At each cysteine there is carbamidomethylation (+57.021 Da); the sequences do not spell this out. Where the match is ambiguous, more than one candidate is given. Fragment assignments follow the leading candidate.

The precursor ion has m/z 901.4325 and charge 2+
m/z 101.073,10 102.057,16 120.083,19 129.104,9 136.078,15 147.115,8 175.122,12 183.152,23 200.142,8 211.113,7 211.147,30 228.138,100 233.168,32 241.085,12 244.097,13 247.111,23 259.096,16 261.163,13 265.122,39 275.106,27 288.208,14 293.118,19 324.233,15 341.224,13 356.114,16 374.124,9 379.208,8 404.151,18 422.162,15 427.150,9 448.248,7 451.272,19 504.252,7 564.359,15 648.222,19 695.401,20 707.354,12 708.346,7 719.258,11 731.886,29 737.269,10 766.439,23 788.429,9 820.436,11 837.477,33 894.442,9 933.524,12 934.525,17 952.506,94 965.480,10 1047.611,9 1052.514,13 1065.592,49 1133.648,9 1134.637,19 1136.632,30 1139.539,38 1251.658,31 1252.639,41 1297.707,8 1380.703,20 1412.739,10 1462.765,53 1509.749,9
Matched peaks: y1 +R (175.122); y2 +L (288.208); y3 +Y (451.272); y4 +L (564.359); y5 +M (695.401); y6 +A (766.439); y7 +A (837.477); y8 +D (952.506); y9 +I (1065.592); y10 +A (1136.632); y11 +D (1251.658); y12 +E (1380.703); y13 +E (1509.749); b2 +EY (293.118); b3 +E (422.162); b6 +EDA (737.269); b2-H2O (275.106); b3-H2O (404.151); b5-H2O (648.222); b6-H2O (719.258); a1 (102.057); a2 (265.122); int. EE-H2O (241.085); int. EE (259.096); int. EED-H2O (356.114); int. EED (374.124); imm(Y) (136.078)
Peptide: EYEEDAIDAAMLYLR
Reliability: very strong, 99%
Modifications: none
Formula: C79H120N18O28S
Calculated monoisotopic mass: 1800.8240 Da
Precursor error: +14.7 ppm
Share of listed intensity explained: 48%
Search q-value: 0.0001
Taxon: Brochothrix thermosphacta
Precursor neutral mass: 1800.850 Da
Order not fixed by the main ion series: E1-Y2
Probable second peptide in the scan: LNIPIISSAMDTVTEAK (2+, m/z 901.99): y1 (147.115); b2 (228.138); b3 (341.224); y4 (448.248); y8 (894.442); y9 (965.480); y10 (1052.514); y11 (1139.539); y14 (1462.765)

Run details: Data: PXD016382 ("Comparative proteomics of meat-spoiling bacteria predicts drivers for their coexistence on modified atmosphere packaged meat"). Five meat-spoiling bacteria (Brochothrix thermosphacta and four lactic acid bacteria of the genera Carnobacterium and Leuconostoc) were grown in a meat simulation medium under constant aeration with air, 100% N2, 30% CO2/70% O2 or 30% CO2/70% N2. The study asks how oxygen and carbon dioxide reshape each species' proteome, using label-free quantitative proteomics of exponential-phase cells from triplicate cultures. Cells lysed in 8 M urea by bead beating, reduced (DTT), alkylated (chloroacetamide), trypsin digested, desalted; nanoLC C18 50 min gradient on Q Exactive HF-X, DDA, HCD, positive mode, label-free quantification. Conditions of this sample: material: bacterial cells; medium: meat simulation medium; time: exponential growth phase. Proteins were subjected to digestion with trypsin. For these measurements the instrument was Q Exactive HF-X and fragmentation was done by HCD.